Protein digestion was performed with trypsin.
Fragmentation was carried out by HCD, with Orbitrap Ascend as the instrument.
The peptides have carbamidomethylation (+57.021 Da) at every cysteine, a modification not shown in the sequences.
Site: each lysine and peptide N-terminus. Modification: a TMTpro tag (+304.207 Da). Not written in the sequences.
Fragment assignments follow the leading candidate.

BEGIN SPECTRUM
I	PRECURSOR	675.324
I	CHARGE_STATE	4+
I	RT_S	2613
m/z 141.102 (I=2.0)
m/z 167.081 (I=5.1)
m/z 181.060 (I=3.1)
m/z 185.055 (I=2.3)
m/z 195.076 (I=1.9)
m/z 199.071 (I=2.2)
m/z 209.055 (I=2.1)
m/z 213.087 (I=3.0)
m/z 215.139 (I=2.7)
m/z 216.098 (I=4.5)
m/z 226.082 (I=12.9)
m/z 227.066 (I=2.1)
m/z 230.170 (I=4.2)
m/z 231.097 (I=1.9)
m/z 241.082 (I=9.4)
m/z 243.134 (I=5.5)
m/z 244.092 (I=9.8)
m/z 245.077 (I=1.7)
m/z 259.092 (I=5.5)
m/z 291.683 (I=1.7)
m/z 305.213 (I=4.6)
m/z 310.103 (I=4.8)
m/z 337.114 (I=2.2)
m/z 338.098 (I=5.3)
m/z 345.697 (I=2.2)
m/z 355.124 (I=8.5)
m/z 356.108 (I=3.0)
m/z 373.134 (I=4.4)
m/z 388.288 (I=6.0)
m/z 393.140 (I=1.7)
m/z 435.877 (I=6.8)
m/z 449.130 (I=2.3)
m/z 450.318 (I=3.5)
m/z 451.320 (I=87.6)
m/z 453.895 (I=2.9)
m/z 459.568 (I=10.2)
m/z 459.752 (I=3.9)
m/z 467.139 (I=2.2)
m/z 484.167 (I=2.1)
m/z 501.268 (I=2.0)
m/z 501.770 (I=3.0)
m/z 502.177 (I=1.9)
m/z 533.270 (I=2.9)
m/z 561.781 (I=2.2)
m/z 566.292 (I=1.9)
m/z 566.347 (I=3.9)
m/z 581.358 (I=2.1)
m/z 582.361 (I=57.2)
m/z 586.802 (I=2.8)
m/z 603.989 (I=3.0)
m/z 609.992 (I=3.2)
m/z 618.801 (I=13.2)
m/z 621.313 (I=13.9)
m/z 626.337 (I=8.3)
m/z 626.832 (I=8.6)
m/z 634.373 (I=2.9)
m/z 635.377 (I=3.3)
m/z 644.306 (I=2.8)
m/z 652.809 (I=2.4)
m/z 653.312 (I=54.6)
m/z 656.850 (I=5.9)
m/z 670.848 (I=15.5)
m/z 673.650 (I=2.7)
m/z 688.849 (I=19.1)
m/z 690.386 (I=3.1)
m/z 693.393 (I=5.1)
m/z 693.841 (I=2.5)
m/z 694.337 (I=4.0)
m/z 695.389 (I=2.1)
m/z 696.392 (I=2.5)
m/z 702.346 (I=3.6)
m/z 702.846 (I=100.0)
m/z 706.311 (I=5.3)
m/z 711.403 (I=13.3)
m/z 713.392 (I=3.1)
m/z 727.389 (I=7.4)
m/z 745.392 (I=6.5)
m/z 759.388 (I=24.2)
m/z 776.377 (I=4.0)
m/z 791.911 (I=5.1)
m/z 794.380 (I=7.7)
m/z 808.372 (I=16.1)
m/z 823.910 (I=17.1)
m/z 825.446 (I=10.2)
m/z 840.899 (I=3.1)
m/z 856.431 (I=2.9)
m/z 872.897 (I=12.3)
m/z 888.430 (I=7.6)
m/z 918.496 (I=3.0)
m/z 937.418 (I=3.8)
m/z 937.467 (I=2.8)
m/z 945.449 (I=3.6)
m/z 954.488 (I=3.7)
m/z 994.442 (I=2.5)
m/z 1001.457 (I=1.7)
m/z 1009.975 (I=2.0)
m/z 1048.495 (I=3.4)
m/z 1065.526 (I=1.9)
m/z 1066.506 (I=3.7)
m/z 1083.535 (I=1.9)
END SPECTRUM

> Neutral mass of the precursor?
2697.267 Da [(m/z − 1.00728) × 4].

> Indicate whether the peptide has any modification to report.
Yes, this peptide carries oxidation on M6 and phosphorylation on S9.

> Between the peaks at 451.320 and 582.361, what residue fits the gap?
Observed 131.041, residue mass 131.040, matched to methionine (M).

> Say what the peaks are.
| m/z | ion |
|---|---|
| 215.139 | internal-IE-CO |
| 216.098 | internal-EN-CO |
| 226.082 | internal-EN-H2O |
| 231.097 | internal-EE-CO |
| 241.082 | internal-EE-H2O |
| 243.134 | internal-IE |
| 244.092 | internal-EN |
| 259.092 | internal-EE |
| 291.683 | y2^2+ |
| 305.213 | intact tag |
| 345.697 | b3^2+ |
| 355.124 | internal-EEN-H2O |
| 373.134 | internal-EEN |
| 451.320 | y1 |
| 459.752 | b5^2+ |
| 502.177 | internal-EENE |
| 533.270 | b6^2+ |
| 561.781 | b7^2+ |
| 582.361 | y2 |
| 618.801 | b8^2+ |
| 653.312 | b9-H3PO4^2+ |
| 690.386 | b3 |
| 693.393 | y3-H2O |
| 702.846 | b10-H3PO4^2+ |
| 711.403 | y3 |
| 759.388 | b11-H3PO4^2+ |
| 808.372 | b11^2+ |
| 823.910 | b12-H3PO4^2+ |
| 825.446 | y4 |
| 872.897 | b12^2+ |
| 888.430 | b13-H3PO4^2+ |
| 918.496 | b5 |
| 937.418 | b13^2+ |
| 937.467 | y5-NH3 |
| 945.449 | b14-H3PO4^2+ |
| 954.488 | y5 |
| 994.442 | b14^2+ |
| 1009.975 | b15-H3PO4^2+ |
| 1065.526 | b6 |
| 1066.506 | y6-NH3 |
| 1083.535 | y6 |

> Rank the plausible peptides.
1. NRDVEM[+15.9949]GNS[+79.9663]VIEENEMK 99%

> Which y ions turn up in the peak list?
y1, y2, y3, y4, y5 and y6.